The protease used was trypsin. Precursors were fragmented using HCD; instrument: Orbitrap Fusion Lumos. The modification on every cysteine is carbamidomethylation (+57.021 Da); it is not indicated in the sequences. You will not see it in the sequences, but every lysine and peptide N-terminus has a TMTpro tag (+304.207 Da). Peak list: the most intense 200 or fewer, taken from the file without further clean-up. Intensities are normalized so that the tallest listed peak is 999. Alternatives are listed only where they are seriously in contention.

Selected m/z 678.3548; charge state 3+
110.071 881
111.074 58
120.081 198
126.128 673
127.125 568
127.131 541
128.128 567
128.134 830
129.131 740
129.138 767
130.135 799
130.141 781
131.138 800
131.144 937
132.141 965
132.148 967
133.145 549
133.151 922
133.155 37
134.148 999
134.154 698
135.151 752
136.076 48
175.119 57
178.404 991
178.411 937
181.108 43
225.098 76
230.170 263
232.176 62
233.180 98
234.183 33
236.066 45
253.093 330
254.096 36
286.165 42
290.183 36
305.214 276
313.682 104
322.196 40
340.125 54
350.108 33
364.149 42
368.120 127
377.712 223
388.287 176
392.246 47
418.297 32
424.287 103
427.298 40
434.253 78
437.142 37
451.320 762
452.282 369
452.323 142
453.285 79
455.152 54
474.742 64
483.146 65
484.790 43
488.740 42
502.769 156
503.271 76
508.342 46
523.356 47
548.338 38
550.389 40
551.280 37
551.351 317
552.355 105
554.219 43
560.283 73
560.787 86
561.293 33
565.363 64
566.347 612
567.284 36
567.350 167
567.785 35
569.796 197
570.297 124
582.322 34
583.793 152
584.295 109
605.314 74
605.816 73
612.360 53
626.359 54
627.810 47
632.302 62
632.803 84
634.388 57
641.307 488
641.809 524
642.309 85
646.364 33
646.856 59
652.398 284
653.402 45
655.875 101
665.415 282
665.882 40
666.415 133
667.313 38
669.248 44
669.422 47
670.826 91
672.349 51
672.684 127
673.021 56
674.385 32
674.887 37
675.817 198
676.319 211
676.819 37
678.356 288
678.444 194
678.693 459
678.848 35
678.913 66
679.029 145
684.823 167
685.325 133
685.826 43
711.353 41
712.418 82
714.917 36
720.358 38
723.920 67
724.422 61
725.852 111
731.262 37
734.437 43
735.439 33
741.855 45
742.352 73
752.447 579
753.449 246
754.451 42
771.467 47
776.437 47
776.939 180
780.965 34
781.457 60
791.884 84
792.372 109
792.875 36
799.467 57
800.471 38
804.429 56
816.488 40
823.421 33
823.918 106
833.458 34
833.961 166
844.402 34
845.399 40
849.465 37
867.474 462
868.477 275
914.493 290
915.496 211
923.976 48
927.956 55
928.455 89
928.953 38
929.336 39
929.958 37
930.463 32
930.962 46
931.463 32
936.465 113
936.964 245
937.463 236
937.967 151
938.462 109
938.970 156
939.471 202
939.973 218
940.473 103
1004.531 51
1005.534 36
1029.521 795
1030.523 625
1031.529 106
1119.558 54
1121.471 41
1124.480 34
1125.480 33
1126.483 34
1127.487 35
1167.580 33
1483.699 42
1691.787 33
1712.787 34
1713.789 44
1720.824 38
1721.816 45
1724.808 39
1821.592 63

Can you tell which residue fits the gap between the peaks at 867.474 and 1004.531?
That is a gap of 137.057, so it matches histidine (H) (residue mass 137.059).

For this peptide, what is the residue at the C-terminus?
K, lysine.

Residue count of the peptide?
Residue count: 12.

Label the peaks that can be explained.
y(1) +K 451.320
y(2) +D 566.347
y(3) +V 665.415
y(4) +S 752.447
y(5) +D 867.474
y(6) +H 1004.531
y(6)^2 502.769
y(7) +D 1119.558
y(7)^2 560.283
y(10)^2 +TFD 741.855
b(1) +F 452.282
b(2) +V 551.351
b(3) +T 652.398
b(4) +F 799.467
b(5) +D 914.493
b(6) +D 1029.521
b(7)^2 +H 583.793
b(8)^2 +D 641.307
b(9)^2 +S 684.823
y(2)-H2O 548.338
y(4)-H2O 734.437
y(5)-H2O 849.465
y(7)-H2O^2 551.280
b(3)-H2O 634.388
b(4)-H2O 781.457
b(8)-H2O^2 632.302
b(9)-H2O^2 675.817
a(1) 424.287
a(2) 523.356
a(4) 771.467
precursor-H2O^3 672.349
precursor-NH3^3 672.684
precursor^3 678.356
int. DH-CO 225.098
int. DH 253.093
int. HDS 340.125
int. TFD 364.149
int. DDH 368.120
int. DHDS 455.152
int. DDHD 483.146
Imm-H 110.071
Imm-F 120.081
cleaved tag 305.214
reporter 126.128
reporter 127.125
reporter 127.131
reporter 128.128
reporter 128.134
reporter 129.131
reporter 129.138
reporter 130.135
reporter 130.141
reporter 131.138
reporter 131.144
reporter 132.141
reporter 132.148
reporter 133.145
reporter 133.151
reporter 133.155
reporter 134.148
reporter 134.154
reporter 135.151
Imm-H+i 111.074
int. DH+i 254.096
y(1)+i 452.323
b(1)+i 453.285
y(6)^2+i 503.271
b(2)+i 552.355
y(7)^2+i 560.787
y(7)^2+2i 561.293
y(2)+i 567.350
b(7)^2+i 584.295
b(8)-H2O^2+i 632.803
b(8)^2+i 641.809
b(8)^2+2i 642.309
b(3)+i 653.402
y(3)+i 666.415
precursor-NH3^3+i 673.021
b(9)-H2O^2+i 676.319
b(9)-H2O^2+2i 676.819
precursor^3+i 678.693
precursor^3+2i 679.029
b(9)^2+i 685.325
b(9)^2+2i 685.826
y(4)-H2O+i 735.439
y(10)^2+i 742.352
y(4)+i 753.449
y(4)+2i 754.451
b(4)+i 800.471
y(5)+i 868.477
b(5)+i 915.496
y(6)+i 1005.534
b(6)+i 1030.523
b(6)+2i 1031.529

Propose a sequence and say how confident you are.
FVTFDDHDSVDK
How sure: high, 99%
Alternative assignments: none